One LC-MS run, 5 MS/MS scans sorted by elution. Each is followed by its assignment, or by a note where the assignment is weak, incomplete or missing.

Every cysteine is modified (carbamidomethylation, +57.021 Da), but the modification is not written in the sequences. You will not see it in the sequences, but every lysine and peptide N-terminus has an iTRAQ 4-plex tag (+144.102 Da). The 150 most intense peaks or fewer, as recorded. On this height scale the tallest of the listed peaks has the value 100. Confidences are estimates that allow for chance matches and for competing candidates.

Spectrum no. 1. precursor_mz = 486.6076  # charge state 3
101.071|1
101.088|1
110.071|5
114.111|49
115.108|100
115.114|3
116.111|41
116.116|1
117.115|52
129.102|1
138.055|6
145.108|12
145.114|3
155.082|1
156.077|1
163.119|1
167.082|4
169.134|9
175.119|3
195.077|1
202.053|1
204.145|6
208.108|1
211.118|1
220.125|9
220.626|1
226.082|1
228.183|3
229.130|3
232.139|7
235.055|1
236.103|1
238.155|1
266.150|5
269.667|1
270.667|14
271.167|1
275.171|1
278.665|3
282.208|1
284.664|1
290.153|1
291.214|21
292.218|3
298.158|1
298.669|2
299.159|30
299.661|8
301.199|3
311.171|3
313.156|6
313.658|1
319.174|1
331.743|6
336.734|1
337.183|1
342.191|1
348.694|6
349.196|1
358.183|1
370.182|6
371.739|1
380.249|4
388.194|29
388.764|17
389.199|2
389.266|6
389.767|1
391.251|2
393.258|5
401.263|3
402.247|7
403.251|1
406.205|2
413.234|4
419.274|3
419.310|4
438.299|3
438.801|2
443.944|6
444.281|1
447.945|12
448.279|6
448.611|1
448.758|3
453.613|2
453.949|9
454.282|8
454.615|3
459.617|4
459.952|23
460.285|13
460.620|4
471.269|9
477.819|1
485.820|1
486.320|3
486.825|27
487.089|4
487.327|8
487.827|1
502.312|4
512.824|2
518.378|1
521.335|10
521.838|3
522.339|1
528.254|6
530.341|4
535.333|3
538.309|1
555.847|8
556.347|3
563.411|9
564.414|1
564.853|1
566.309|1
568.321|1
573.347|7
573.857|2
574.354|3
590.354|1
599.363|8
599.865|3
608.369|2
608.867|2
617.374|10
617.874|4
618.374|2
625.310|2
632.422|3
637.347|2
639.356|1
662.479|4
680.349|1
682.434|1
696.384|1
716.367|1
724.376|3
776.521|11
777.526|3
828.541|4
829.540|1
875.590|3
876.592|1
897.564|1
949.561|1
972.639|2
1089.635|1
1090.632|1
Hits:
1) SSS(ph)PVNVKK - almost certain
Elemental formula: C52[13C]9H109N15[15N]3O20P
Protein: Heterogeneous nuclear ribonucleoprotein U (Hnrnpu, Q8VEK3)
Residues: 2-10
Order not fixed by the main ion series: none
Ions assigned:
291.214 → y(1)
563.411 → y(2)
282.208 → y(2)++
662.479 → y(3)
331.743 → y(3)++
776.521 → y(4)
388.764 → y(4)++
875.590 → y(5)
438.299 → y(5)++
972.639 → y(6)
232.139 → b(1)
319.174 → b(2)
380.249 → y(4)-NH3++
521.335 → y(7)-H3PO4++
564.853 → y(8)-H3PO4++
388.194 → b(3)-H3PO4
204.145 → a(1)
453.949 → p-H3PO4+++
311.171 → int(PVN)
682.434 → int(PVNVK)
145.108 → cleaved tag
114.111 → reporter ion
115.108 → reporter ion
115.114 → reporter ion
116.111 → reporter ion
116.116 → reporter ion
117.115 → reporter ion
292.218 → y(1) 13C
389.199 → b(3)-H3PO4 13C
389.266 → y(4)++ 13C
389.767 → y(4)++ 13C2
438.801 → y(5)++ 13C
454.282 → p-H3PO4+++ 13C
454.615 → p-H3PO4+++ 13C2
521.838 → y(7)-H3PO4++ 13C
522.339 → y(7)-H3PO4++ 13C2
564.414 → y(2) 13C
777.526 → y(4) 13C
876.592 → y(5) 13C

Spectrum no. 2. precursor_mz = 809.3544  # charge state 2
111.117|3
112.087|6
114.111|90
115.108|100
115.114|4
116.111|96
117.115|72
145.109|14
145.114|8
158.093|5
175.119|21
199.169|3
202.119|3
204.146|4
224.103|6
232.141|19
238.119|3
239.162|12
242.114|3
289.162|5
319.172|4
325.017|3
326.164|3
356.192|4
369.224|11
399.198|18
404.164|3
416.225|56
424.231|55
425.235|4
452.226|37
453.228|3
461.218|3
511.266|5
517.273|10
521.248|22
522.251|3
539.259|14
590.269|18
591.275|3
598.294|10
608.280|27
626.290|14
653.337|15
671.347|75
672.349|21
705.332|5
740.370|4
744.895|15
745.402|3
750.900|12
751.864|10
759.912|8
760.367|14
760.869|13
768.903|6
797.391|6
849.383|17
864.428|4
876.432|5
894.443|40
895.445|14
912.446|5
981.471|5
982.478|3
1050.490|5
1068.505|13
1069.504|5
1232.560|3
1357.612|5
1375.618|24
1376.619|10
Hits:
1) SGYSSPGS(ph)PGTPGSR - almost certain
Elemental formula: C61[13C]3H101N19[15N]O27P
Protein: Microtubule-associated protein tau (Mapt, P10637)
Residues: 487-501
Order not fixed by the main ion series: P6-S8, P9-G10, G13-S14
Ions assigned:
175.119 → y(1)
319.172 → y(3)
416.225 → y(4)
517.273 → y(5)
671.347 → y(7)
232.141 → b(1)
289.162 → b(2)
452.226 → b(3)
539.259 → b(4)
626.290 → b(5)
158.093 → y(1)-NH3
399.198 → y(4)-NH3
653.337 → y(7)-H2O
740.370 → y(8)-H3PO4
797.391 → y(9)-H3PO4
894.443 → y(10)-H3PO4
981.471 → y(11)-H3PO4
1068.505 → y(12)-H3PO4
521.248 → b(4)-H2O
608.280 → b(5)-H2O
705.332 → b(6)-H2O
849.383 → b(8)-H3PO4
204.146 → a(1)
424.231 → a(3)
511.266 → a(4)
598.294 → a(5)
760.367 → p-H3PO4++
224.103 → int(SPG-H2O)
242.114 → int(SPG)
112.087 → imm(R-NH3)
145.109 → cleaved tag
114.111 → reporter ion
115.108 → reporter ion
115.114 → reporter ion
116.111 → reporter ion
117.115 → reporter ion
425.235 → a(3) 13C
453.228 → b(3) 13C
522.251 → b(4)-H2O 13C
672.349 → y(7) 13C
760.869 → p-H3PO4++ 13C
895.445 → y(10)-H3PO4 13C
982.478 → y(11)-H3PO4 13C
1069.504 → y(12)-H3PO4 13C

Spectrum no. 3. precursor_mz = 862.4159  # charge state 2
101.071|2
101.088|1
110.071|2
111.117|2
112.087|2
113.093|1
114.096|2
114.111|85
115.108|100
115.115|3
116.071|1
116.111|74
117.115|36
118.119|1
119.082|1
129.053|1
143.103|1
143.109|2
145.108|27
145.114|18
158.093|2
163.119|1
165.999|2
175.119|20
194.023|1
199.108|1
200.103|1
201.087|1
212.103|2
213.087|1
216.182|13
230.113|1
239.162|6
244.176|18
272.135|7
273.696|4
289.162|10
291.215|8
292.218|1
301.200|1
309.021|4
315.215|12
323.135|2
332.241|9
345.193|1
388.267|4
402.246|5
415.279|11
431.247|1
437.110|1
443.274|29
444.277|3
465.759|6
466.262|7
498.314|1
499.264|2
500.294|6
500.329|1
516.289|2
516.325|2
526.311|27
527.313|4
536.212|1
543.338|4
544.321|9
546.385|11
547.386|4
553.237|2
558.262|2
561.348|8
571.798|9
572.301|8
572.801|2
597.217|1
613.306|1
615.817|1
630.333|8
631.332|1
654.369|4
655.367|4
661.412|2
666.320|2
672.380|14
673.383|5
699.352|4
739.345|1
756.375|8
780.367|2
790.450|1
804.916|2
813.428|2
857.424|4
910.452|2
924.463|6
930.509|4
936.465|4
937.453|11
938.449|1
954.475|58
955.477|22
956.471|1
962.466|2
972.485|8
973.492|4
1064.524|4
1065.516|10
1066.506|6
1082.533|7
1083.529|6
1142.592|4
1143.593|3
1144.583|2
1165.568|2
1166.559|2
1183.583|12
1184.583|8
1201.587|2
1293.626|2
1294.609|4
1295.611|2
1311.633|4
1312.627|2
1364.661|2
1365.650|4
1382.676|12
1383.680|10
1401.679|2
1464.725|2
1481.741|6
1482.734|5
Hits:
1) VAQTQPTGS(ph)NNINR - almost certain
Elemental formula: C64[13C]3H115N23[15N]O27P
Protein: Band 4.1-like protein 4A (Epb41l4a, P52963)
Residues: 356-369
Order not fixed by the main ion series: P6-S9
Ions assigned:
175.119 → y(1)
289.162 → y(2)
402.246 → y(3)
516.289 → y(4)
630.333 → y(5)
244.176 → b(1)
315.215 → b(2)
443.274 → b(3)
544.321 → b(4)
672.380 → b(5)
158.093 → y(1)-NH3
272.135 → y(2)-NH3
499.264 → y(4)-NH3
613.306 → y(5)-NH3
699.352 → y(6)-H3PO4
756.375 → y(7)-H3PO4
857.424 → y(8)-H3PO4
954.475 → y(9)-H3PO4
1082.533 → y(10)-H3PO4
1183.583 → y(11)-H3PO4
1311.633 → y(12)-H3PO4
1382.676 → y(13)-H3PO4
526.311 → b(4)-H2O
654.369 → b(5)-H2O
216.182 → a(1)
415.279 → a(3)
516.325 → a(4)
813.428 → p-H3PO4++
199.108 → int(PT)
200.103 → int(AQ)
212.103 → int(QT-H2O)
230.113 → int(QT)
101.071 → imm(Q)
112.087 → imm(R-NH3)
145.108 → cleaved tag
114.111 → reporter ion
115.108 → reporter ion
115.115 → reporter ion
116.111 → reporter ion
117.115 → reporter ion
118.119 → reporter ion 13C
444.277 → b(3) 13C
527.313 → b(4)-H2O 13C
631.332 → y(5) 13C
655.367 → b(5)-H2O 13C
673.383 → b(5) 13C
955.477 → y(9)-H3PO4 13C
1083.529 → y(10)-H3PO4 13C
1184.583 → y(11)-H3PO4 13C
1312.627 → y(12)-H3PO4 13C
1383.680 → y(13)-H3PO4 13C

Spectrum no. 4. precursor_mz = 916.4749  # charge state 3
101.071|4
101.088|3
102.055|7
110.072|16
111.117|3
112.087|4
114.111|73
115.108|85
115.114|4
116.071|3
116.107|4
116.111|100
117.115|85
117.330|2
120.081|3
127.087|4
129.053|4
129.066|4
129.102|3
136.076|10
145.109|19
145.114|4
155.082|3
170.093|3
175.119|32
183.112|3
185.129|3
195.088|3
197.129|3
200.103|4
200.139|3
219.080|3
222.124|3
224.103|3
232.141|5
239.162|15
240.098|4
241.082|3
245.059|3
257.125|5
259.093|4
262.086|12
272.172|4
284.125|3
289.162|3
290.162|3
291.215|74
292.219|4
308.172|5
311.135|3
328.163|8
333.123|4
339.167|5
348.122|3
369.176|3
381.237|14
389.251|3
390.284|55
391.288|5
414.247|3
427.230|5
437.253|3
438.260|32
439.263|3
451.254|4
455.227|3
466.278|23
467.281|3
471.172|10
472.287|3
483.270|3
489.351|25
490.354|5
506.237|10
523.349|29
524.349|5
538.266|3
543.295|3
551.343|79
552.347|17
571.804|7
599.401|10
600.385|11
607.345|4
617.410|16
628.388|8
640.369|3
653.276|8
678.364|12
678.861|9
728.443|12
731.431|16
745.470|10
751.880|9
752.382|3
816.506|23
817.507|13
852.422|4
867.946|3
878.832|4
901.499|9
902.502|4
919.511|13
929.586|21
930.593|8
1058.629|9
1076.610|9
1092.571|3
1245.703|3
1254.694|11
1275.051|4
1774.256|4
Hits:
1) VHGLPTTS(ph)PSGVNM(ox)AELAQQVVK - more likely than not
2) VHGLPTT(ph)SPSGVNM(ox)AELAQQVVK - less likely
3) VHGLPT(ph)TSPSGVNM(ox)AELAQQVVK - less likely
4) VHGLPTTSPS(ph)GVNM(ox)AELAQQVVK - less likely
Protein: Transcription factor EB (Tfeb, Q9R210)
Residues: 324-346
Ions assigned, assuming the first:
291.215 → y(1)
390.284 → y(2)
489.351 → y(3)
617.410 → y(4)
745.470 → y(5)
816.506 → y(6)
929.586 → y(7)
1058.629 → y(8)
381.237 → b(2)
438.260 → b(3)
551.343 → b(4)
599.401 → y(4)-H2O
600.385 → y(4)-NH3
728.443 → y(5)-NH3
731.431 → b(6)-H2O
919.511 → b(8)-H3PO4
523.349 → a(4)
185.129 → int(LA)
195.088 → int(HG)
200.103 → int(AQ)
219.080 → int(M(ox)A)
257.125 → int(QQ)
262.086 → int(NM(ox))
308.172 → int(HGL)
328.163 → int(AQQ)
333.123 → int(NM(ox)A)
348.122 → int(M(ox)AE)
427.230 → int(AQQV)
455.227 → int(PSGVN)
101.071 → imm(Q)
102.055 → imm(E)
110.072 → imm(H)
145.109 → cleaved tag
114.111 → reporter ion
115.108 → reporter ion
115.114 → reporter ion
116.107 → reporter ion
116.111 → reporter ion
117.115 → reporter ion
292.219 → y(1) 13C
391.288 → y(2) 13C
439.263 → b(3) 13C
490.354 → y(3) 13C
524.349 → a(4) 13C
552.347 → b(4) 13C
817.507 → y(6) 13C
930.593 → y(7) 13C

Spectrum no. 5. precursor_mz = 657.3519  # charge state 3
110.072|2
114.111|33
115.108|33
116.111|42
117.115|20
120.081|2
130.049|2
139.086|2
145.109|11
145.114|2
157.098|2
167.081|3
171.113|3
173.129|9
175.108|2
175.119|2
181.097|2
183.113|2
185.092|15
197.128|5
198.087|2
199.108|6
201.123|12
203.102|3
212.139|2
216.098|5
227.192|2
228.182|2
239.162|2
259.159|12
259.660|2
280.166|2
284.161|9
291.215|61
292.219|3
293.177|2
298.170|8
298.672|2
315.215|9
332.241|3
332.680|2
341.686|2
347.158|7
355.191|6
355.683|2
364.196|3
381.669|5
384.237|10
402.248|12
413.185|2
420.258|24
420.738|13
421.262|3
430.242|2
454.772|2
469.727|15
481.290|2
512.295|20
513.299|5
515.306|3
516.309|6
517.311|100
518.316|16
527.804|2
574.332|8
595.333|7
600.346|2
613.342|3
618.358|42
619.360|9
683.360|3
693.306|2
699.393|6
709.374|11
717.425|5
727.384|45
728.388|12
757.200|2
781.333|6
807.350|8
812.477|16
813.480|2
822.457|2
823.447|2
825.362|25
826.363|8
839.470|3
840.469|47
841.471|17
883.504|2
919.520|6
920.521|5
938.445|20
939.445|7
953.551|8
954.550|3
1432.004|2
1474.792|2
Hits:
1) GIS(ph)QTNLITTVTPEK - almost certain
Elemental formula: C77[13C]6H145N20[15N]2O30P
Order not fixed by the main ion series: G1-I2, S3-N6
Ions assigned:
291.215 → y(1)
420.258 → y(2)
517.311 → y(3)
259.159 → y(3)++
618.358 → y(4)
717.425 → y(5)
919.520 → y(7)
315.215 → b(2)
825.362 → b(6)
938.445 → b(7)
402.248 → y(2)-H2O
600.346 → y(4)-H2O
384.237 → b(3)-H3PO4
512.295 → b(4)-H3PO4
613.342 → b(5)-H3PO4
693.306 → b(5)-H2O
727.384 → b(6)-H3PO4
807.350 → b(6)-H2O
840.469 → b(7)-H3PO4
953.551 → b(8)-H3PO4
171.113 → int(TP-CO)
173.129 → int(TV-CO)
175.108 → int(TT-CO)
181.097 → int(TP-H2O)
183.113 → int(TV-H2O)
185.092 → int(TT-H2O)
198.087 → int(TN-H2O)
199.108 → int(TP)
201.123 → int(TV)
203.102 → int(TT)
216.098 → int(TN)
145.109 → cleaved tag
114.111 → reporter ion
115.108 → reporter ion
116.111 → reporter ion
117.115 → reporter ion
259.660 → y(3)++ 13C
292.219 → y(1) 13C
421.262 → y(2) 13C
513.299 → b(4)-H3PO4 13C
518.316 → y(3) 13C
619.360 → y(4) 13C
728.388 → b(6)-H3PO4 13C
826.363 → b(6) 13C
841.471 → b(7)-H3PO4 13C
920.521 → y(7) 13C
939.445 → b(7) 13C
954.550 → b(8)-H3PO4 13C

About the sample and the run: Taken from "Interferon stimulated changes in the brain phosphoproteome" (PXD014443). Species: Mus musculus. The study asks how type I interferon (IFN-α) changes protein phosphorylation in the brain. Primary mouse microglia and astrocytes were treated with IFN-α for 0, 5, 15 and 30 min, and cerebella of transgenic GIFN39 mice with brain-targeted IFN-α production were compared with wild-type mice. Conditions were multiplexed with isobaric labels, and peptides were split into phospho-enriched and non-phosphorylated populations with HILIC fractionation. Peptides were generated by digestion with trypsin. The peptides were measured on Q Exactive.